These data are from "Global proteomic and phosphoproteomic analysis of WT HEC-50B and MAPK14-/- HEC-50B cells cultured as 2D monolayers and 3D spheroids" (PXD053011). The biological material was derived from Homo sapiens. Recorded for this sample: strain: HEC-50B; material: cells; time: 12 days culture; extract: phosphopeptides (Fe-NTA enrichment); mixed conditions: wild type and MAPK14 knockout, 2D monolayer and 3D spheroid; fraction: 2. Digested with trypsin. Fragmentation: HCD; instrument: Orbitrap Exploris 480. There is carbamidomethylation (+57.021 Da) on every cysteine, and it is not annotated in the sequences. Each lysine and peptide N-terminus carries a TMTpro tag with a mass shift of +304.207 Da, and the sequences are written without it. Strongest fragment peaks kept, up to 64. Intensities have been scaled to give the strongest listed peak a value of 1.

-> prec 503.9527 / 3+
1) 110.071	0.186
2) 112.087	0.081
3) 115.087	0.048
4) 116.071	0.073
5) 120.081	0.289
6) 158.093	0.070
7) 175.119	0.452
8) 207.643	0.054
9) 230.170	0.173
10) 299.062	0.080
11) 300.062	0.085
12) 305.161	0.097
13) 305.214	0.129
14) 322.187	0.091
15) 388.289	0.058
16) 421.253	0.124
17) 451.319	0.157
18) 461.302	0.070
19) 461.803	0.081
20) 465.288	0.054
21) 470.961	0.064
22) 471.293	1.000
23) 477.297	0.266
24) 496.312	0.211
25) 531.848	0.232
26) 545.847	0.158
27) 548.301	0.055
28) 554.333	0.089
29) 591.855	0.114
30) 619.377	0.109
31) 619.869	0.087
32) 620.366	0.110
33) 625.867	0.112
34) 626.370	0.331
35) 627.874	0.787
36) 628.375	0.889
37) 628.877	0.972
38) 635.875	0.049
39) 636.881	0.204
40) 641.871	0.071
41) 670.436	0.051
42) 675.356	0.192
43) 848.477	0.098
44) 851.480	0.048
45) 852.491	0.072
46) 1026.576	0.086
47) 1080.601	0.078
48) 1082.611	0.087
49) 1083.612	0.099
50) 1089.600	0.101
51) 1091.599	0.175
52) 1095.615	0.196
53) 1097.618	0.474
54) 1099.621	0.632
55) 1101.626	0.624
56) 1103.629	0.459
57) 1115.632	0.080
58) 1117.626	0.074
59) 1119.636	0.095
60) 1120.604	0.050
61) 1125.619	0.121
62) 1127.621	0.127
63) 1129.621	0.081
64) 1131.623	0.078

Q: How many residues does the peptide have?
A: 8 residues.

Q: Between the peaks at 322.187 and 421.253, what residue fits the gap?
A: The spacing of 99.066 matches valine (V), whose residue mass is 99.068.

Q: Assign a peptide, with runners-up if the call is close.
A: KGAGS[Phospho]VFR
ID confidence: very strong

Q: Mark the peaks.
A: [(471.293, "precursor-98^3+"), (175.119, "y1"), (120.081, "Imm-F"), (496.312, "b5-98^2+"), (675.356, "y7-98"), (545.847, "b6-98^2+"), (305.214, "tag ion"), (421.253, "y3"), (619.377, "b7-98^2+"), (1089.600, "b5"), (305.161, "y2-17"), (322.187, "y2"), (112.087, "Imm-R-17"), (461.803, "b4^2+"), (158.093, "y1-17")]

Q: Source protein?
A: Large ribosomal subunit protein uL2 (RPL8, P62917), residues 10 to 17.

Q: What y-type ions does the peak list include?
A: y1, y2 and y3.